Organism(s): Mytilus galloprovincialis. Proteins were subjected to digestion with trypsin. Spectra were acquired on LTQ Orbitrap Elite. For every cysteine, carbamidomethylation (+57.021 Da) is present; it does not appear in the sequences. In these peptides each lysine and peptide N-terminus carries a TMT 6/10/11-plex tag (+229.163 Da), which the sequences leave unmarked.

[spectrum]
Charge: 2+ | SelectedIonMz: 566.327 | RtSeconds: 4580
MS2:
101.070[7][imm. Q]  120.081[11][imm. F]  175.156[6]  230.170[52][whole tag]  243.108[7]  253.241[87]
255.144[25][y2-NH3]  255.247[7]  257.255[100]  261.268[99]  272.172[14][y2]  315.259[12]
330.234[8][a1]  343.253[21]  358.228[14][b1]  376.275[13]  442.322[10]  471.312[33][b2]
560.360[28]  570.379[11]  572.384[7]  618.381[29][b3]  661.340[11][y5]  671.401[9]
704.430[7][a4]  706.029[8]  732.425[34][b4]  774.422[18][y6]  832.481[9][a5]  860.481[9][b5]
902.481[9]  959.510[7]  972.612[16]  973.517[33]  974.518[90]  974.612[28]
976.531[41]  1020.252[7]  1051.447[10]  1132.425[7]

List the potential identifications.
1) QLFNQPR, 0.98

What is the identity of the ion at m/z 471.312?
m/z: 471.312 | Ion: b2 | Description: the first 2 residues (QL), charge 1+